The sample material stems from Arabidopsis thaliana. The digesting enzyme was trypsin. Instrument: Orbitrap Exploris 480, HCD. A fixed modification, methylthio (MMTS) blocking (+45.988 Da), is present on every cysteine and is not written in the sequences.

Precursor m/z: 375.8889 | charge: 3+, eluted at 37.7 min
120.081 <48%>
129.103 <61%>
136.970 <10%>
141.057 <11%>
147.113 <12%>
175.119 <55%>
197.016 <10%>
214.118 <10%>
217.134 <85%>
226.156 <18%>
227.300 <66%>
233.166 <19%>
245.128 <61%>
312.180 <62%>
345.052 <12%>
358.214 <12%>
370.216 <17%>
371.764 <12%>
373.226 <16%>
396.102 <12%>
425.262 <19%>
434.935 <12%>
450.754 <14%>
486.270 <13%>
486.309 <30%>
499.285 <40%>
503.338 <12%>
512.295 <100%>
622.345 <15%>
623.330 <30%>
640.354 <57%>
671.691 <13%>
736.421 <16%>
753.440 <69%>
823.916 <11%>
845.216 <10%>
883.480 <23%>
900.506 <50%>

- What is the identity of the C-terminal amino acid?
  The residue is arginine (R).

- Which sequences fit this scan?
  KPFLQSLHR - confident, 99%

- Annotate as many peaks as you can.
  120.081,imm(F)
175.119,y1
217.134,int(PF-CO)
226.156,b2
245.128,int(PF)
312.180,y2
358.214,int(PFL)
370.216,p-NH3+++
373.226,b3
425.262,y3
450.754,y7++
486.270,int(PFLQ)
486.309,b4
499.285,y8++
512.295,y4
622.345,y5-H2O
623.330,y5-NH3
640.354,y5
736.421,y6-NH3
753.440,y6
883.480,y7-NH3
900.506,y7

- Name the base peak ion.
  m/z 512.295: y4, the last 4 residues (SLHR), charge 1+.

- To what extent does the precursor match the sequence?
  The theoretical value, m/z 375.8891, yields a relative error of -0.5 ppm.